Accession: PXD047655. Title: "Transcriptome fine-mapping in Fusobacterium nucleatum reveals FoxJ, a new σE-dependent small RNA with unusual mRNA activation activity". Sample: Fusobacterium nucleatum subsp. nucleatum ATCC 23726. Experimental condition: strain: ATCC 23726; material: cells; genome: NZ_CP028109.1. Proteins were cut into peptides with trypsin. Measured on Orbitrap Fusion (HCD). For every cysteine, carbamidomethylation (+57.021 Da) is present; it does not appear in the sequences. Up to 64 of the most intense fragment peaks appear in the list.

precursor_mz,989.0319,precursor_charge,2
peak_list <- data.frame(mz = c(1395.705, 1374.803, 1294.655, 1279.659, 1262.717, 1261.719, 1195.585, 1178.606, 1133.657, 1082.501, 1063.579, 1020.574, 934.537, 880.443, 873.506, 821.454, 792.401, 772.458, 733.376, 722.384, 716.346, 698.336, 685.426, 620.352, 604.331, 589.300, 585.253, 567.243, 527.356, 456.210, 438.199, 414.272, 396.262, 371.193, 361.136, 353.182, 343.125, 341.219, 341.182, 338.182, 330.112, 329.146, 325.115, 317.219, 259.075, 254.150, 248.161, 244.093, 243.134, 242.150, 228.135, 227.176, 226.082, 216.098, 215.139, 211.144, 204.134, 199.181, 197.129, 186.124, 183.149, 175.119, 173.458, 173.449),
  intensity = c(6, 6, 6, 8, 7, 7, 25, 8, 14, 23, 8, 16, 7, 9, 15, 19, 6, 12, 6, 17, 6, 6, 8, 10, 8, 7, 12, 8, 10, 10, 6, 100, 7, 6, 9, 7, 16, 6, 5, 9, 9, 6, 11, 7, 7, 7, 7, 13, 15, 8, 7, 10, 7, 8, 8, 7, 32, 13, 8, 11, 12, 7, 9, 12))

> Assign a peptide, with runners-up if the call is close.
#1 SN[Deamidated]GTLELQLFTSGTLPIGK: 0.95

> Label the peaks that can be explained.
- y2-H2O, 186.124
- y2, 204.134
- y3, 317.219
- b4-H2O, 343.125
- internal ELQ-H2O, 353.182
- b4, 361.136
- internal ELQ, 371.193
- y4-H2O, 396.262
- y4, 414.272
- b5-H2O, 456.210
- y5, 527.356
- b6-H2O, 585.253
- y7, 685.426
- b7-H2O, 698.336
- b7, 716.346
- y8, 772.458
- y9, 873.506
- y10, 1020.574
- y11, 1133.657
- y12, 1261.719
- y12 isotope, 1262.717
- y13, 1374.803